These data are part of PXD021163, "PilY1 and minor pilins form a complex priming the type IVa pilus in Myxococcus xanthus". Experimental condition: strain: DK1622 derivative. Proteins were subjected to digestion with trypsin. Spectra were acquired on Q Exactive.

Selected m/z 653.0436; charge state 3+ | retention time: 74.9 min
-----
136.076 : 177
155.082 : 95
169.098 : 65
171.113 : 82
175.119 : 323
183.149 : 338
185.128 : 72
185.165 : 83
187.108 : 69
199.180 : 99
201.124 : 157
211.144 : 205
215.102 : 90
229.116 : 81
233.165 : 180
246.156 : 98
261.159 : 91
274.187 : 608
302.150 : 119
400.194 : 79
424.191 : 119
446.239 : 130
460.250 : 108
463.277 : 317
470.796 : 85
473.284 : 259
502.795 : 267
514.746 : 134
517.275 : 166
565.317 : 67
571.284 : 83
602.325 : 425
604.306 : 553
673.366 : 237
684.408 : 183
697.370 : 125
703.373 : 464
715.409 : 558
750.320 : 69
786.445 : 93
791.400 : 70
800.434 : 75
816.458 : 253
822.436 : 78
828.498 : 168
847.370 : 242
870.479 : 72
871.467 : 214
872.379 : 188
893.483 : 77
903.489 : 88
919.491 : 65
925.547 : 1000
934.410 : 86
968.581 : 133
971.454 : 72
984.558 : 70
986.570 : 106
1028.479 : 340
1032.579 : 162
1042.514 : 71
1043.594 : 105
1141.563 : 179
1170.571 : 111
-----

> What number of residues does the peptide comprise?
The peptide is 17 residues long.

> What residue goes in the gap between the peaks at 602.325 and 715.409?
Peak-to-peak difference 113.084; matches leucine or isoleucine (L/I), residue mass 113.084.

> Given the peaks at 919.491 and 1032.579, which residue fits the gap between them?
Measured gap 113.088 versus residue mass 113.084: a match to leucine or isoleucine (L/I).

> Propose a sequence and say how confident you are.
KISSM(+15.99)KDLLPILEQVAR [confident, 99%]

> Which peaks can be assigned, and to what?
175.119 y1
246.156 y2
473.284 y4
602.325 y5
715.409 y6
828.498 y7
925.547 y8
463.277 y8(2+)
919.491 b8
460.250 b8(2+)
1032.579 b9
565.317 b10(2+)
673.366 b6-18
968.581 b9-64
Apparently also in the isolation window: HVFELALTLSPGSAEC(+57.02)AR (3+, m/z 653.33): b6 697.370, y7 750.320, y8 847.370, y9 934.410